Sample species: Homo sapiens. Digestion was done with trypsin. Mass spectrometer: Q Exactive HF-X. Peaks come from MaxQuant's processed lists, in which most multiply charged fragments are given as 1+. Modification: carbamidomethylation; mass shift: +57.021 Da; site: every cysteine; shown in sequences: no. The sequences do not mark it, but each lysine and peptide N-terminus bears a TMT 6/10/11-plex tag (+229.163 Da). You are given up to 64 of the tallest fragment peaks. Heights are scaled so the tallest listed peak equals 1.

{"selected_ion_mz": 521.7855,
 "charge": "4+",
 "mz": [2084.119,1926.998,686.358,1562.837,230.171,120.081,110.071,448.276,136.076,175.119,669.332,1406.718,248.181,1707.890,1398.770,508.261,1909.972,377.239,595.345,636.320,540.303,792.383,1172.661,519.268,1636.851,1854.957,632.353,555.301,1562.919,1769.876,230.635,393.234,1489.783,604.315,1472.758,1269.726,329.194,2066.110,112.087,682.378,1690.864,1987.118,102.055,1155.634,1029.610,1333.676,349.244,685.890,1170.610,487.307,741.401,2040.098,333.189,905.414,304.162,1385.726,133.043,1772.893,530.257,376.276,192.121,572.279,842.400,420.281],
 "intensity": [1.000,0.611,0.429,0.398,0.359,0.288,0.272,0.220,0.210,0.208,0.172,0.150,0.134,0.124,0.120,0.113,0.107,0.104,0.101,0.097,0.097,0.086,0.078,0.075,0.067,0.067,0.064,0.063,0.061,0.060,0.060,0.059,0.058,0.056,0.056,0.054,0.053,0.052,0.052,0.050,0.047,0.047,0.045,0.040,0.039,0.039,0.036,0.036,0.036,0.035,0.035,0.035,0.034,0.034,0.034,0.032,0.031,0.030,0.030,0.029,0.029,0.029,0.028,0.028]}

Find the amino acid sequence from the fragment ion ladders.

The precursor at m/z 521.7855 with charge 4+ has a neutral mass of 2083.113 Da.

y ladder from the C-terminus, baseline water + proton = 19.018:
y1 175.119: +156.101 = R
y2 304.162: +129.043 = E
y ion 686.358: +382.196 = a gap of unknown composition
y ion 1172.661: +486.303 = a mass that would fit E + K(+229.16)
y ion 1489.783: +317.122 = a mass that would fit M + W
y ion 1636.851: +147.068 = F
y ion 1707.890: +71.039 = A
What is left from the last y ion to MH+: 376.23 = F with the terminal +229.16

From the N-terminus, the b series, with one proton (1.007) as its origin:
b1 377.239: +376.232 = F with the terminal +229.16
b2 448.276: +71.037 = A
b3 595.345: +147.069 = F
b4 682.378: +87.033 = S
b ion 1269.726: +587.348 = a gap of unknown composition
b ion 1398.770: +129.044 = E

Across the two ladders, b 682.378 to the complement of y 1172.661: 230.09 = a mass that would fit E + T
Across the two ladders, b 1269.726 to the complement of y 1172.661: 357.26 = K(+229.16)

Putting the steps together: FAFS<230.09>KE<382.196>ER. This is not a full sequence.

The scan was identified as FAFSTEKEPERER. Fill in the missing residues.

230.09 Da is TE, whose residues add up to 230.090.
382.196 Da is PER, whose residues add up to 382.196.
Peptide mass: 2083.110 Da (calculated).

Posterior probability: 99%
Explained peaks: 102.06 (immonium E), 112.09 (immonium R-NH3), 120.08 (immonium F), 175.12 (y1), 230.17 (intact tag), 230.64 (y3^2), 304.16 (y2), 349.24 (a1), 377.24 (b1), 420.28 (a2), 448.28 (b2), 572.28 (y4-NH3), 595.35 (b3), 669.33 (y5-NH3), 682.38 (b4), 686.36 (y5), 1155.63 (y7-NH3), 1172.66 (y7), 1269.73 (b7), 1385.73 (y9-NH3), 1398.77 (b8), 1472.76 (y10-NH3), 1489.78 (y10), 1636.85 (y11), 1690.86 (y12-NH3), 1707.89 (y12), 2084.12 (prec)